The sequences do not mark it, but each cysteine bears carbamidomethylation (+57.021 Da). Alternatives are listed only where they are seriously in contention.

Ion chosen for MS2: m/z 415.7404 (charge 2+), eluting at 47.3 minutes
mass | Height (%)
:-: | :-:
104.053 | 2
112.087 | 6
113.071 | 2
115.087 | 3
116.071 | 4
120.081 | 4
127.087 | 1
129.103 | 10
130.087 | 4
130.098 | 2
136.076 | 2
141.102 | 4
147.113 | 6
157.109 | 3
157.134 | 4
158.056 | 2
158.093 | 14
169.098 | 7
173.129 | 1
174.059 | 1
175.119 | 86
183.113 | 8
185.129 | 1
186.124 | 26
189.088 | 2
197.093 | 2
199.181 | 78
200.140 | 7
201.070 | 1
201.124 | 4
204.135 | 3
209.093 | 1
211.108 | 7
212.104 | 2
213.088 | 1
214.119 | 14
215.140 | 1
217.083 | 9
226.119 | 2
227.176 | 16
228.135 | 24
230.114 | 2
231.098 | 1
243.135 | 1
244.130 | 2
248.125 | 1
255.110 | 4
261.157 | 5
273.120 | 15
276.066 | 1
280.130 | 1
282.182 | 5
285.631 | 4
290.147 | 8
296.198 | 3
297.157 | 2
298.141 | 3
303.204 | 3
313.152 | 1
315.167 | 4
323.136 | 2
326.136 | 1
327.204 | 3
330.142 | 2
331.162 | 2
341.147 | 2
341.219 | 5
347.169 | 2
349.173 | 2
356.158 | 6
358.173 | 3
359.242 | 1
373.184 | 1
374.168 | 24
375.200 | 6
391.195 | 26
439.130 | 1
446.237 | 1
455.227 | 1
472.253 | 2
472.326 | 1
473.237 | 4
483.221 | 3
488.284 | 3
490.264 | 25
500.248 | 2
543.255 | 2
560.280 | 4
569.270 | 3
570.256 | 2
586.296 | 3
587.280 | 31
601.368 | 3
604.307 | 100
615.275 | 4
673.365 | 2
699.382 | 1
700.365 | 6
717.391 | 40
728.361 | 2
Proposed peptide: ILNVTDR 99%
Chemical formula: C35H63N11O12
Calculated mass: 829.4658 Da
Precursor mass error: +0.6 ppm
Intensity explained: 77%
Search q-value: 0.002
From protein: 3-oxoacyl-[acyl-carrier-protein] reductase (fabG, D5RE93)
Organism: Fusobacterium nucleatum
Residues whose order the peaks leave open: none
Peak labels:
y1+: 175.119
y2+: 290.147
y3+: 391.195
y4+: 490.264
y5+: 604.307
y6+: 717.391
b2+: 227.176
b3+: 341.219
y1-H2O+: 157.109
y1-NH3+: 158.093
y2-NH3+: 273.120
y3-H2O+: 373.184
y3-NH3+: 374.168
y4-H2O+: 472.253
y4-NH3+: 473.237
y5-H2O+: 586.296
y5-NH3+: 587.280
y6-H2O+: 699.382
y6-NH3+: 700.365
a2+: 199.181
internal VT-CO: 173.129
internal VT-H2O: 183.113
internal NV-CO: 186.124
internal TD-CO: 189.088
internal LN-CO: 200.140
internal VT: 201.124
internal NV: 214.119
internal TD: 217.083
internal LN: 228.135
internal NVT-H2O: 297.157
internal NVT: 315.167
internal LNV: 327.204
immonium R-NH3: 112.087

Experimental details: Sample from Fusobacterium nucleatum subsp. nucleatum ATCC 23726. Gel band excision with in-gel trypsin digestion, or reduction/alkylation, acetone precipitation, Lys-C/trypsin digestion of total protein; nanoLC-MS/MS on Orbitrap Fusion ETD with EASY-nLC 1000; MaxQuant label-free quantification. Experimental condition: strain: ATCC 23726; material: cells; genome: NZ_CP028109.1. Digestion: trypsin. Run on Orbitrap Fusion, fragmented with HCD.